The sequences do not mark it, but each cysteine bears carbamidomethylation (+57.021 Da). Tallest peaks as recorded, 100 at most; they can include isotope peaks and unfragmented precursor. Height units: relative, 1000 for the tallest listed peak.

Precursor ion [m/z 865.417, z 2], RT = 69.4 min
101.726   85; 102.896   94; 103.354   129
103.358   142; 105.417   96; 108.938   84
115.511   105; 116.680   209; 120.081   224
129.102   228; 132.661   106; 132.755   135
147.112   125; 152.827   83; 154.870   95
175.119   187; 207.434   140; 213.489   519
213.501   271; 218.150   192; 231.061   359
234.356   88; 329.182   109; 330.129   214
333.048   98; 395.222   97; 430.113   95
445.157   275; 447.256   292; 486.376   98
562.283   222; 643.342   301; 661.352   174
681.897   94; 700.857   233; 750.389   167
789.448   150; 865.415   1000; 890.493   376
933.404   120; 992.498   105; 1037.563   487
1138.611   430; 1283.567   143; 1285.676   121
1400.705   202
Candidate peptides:
  DDVDFTFTKVDTQAK (secure)
Elemental formula: C76H116N18O28
Matched peaks: 120.081 Imm-F, 129.102 y1-H2O, 147.112 y1, 218.150 y2, 231.061 b2, 329.182 y3-NH3, 330.129 b3, 395.222 y7 2+, 445.157 b4, 447.256 y4, 562.283 y5, 643.342 y11 2+, 661.352 y6, 700.857 y12 2+, 750.389 y13 2+, 789.448 y7, 865.415 precursor 2+, 890.493 y8, 1037.563 y9, 1138.611 y10, 1283.567 b11, 1285.676 y11, 1400.705 y12

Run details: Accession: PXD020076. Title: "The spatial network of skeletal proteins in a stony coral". Sample source (organism): Stylophora pistillata. Sample details: material: skeleton (cleaned skeletal powder); treatment: BS3 cross-linking; extract: EDTA-soluble skeletal organic matrix. Enzyme: trypsin. Acquisition instrument: Q Exactive HF.